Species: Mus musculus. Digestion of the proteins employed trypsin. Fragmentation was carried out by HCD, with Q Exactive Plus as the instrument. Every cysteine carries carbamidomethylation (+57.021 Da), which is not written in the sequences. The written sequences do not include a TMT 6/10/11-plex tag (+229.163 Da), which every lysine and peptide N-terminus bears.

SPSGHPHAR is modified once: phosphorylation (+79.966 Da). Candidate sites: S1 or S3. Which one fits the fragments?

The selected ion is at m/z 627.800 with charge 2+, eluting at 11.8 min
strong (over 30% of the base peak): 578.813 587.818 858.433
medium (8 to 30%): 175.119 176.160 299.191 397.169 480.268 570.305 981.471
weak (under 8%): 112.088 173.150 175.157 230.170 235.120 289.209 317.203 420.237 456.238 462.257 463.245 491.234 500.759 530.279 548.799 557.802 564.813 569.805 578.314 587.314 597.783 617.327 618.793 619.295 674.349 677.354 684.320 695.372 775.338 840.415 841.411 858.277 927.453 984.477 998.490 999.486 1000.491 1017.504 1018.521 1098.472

Site assignment: S1 (S(+79.97)PSGHPHAR). The modification must be on S1, not on S3, to fit b1 at 397.169 and y8 at 858.433.

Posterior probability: 99%
Peak annotations: 578.813 (precursor-H3PO4++), 858.433 (y8), 397.169 (b1), 480.268 (y4), 175.119 (y1), 230.170 (intact tag), 619.295 (precursor-H2O++ isotope), 618.793 (precursor-H2O++), 677.354 (b5-H3PO4), 674.349 (y6), 235.120 (internal HP), 775.338 (b5), 112.088 (imm(R-NH3)), 463.245 (y4-NH3), 841.411 (y8-NH3), 456.238 (b7-H3PO4++), 617.327 (y5), 462.257 (y4-H2O)